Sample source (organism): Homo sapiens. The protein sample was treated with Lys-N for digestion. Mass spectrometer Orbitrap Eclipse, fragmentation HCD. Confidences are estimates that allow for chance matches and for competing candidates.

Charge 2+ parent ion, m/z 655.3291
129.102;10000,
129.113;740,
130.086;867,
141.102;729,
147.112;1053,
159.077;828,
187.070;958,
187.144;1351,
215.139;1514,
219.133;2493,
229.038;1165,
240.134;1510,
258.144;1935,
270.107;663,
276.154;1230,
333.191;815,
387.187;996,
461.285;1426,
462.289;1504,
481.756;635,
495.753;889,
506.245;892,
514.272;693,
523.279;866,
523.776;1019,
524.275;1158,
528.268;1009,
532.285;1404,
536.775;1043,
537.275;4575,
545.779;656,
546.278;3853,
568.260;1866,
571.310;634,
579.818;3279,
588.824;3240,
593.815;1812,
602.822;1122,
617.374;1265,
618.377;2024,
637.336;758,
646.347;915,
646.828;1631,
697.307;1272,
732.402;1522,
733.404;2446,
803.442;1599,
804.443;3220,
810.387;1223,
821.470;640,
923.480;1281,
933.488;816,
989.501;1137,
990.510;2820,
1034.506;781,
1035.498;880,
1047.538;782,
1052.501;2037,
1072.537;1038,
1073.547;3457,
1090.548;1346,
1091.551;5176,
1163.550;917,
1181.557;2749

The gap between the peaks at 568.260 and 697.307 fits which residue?
Spacing 129.047 -> glutamate (E), residue mass 129.043.

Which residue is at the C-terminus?
Lysine, symbol K.

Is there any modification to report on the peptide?
No reportable modification.

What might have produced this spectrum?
{"KEELLEYEEK": 0.99}

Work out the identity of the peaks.
y1-H2O 129.102
y1-NH3 130.086
y1 147.112
b2-H2O 240.134
b2 258.144
y2 276.154
b3 387.187
y4 568.260
y5 697.307
y6 810.387
y7 923.480
b8 1034.506
y8-NH3 1035.498
y8 1052.501
b9 1163.550
y9 1181.557
Probable co-eluting peptide: KGFKGVDAQGTLS [z=2] - y2 219.133, b3 333.191, b4 461.285, b6 617.374, b7 732.402, b8 803.442